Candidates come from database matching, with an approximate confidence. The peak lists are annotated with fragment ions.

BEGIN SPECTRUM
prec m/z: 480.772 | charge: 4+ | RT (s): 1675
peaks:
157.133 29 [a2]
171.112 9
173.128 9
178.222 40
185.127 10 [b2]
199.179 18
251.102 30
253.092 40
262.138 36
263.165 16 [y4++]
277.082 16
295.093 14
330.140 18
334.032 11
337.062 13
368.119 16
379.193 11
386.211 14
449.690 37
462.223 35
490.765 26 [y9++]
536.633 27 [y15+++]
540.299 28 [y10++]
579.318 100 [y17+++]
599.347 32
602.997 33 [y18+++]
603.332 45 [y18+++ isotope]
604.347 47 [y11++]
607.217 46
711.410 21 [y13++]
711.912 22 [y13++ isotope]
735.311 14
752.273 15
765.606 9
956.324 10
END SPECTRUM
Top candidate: LAGAGETIKVPSVGDRPPR
Probability correct: 90%
Mods: none
Elemental formula: C83H142N26O26
Monoisotopic mass: 1919.0589 Da
Matched intensity: 45%
Stretches of unproven order: G3-A4, G5-E6, T7-I8, P11-D15, R16-R19

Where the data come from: The digest was prepared with trypsin. Instrument: Orbitrap Fusion Lumos (fragmentation by HCD).